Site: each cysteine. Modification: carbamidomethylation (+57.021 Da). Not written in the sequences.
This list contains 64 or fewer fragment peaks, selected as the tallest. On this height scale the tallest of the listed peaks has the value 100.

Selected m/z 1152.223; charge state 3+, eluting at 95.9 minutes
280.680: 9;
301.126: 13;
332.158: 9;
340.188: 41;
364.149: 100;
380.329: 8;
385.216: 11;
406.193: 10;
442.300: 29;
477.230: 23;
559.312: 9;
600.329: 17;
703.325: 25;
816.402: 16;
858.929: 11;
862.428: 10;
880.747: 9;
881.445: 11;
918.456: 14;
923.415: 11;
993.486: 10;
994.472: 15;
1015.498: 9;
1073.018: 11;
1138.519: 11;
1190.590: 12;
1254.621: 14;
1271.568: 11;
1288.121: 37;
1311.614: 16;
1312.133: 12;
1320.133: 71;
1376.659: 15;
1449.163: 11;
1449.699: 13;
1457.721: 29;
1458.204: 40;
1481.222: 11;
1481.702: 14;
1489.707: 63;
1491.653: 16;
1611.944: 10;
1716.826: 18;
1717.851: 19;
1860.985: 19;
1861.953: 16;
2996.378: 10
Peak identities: 332.158 is PYA internal; 364.149 is b3; 385.216 is y3; 406.193 is YEL internal; 477.230 is b4; 703.325 is b6; 816.402 is b7; 858.929 is y14^2; 1015.498 is y17^2; 1073.018 is y18^2; 1254.621 is y10; 1288.121 is y22-CH4SO^2; 1311.614 is y22-NH3^2; 1320.133 is y22^2; 1376.659 is y23^2; 1457.721 is y25-CH4SO^2; 1458.204 is b25-H2O^2; 1481.222 is y25-NH3^2; 1489.707 is y25^2; 1716.826 is y14
Putative peptide: AYELPELPYAYDALEPHIDKETM(+15.99)NIHHTK (0.90)
Formula: C156H232N38O49S; Calculated mass: 3453.6551 Da; Bonds covered: 9 of 28; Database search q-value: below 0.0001; Protein's organism: Bacillus atrophaeus; Measured neutral mass: 3453.647 Da

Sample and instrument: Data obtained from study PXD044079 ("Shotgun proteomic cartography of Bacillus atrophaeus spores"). The sample analysed here came from Bacillus atrophaeus ATCC 9372. The protein sample was treated with trypsin for digestion. Instrument | Q Exactive HF.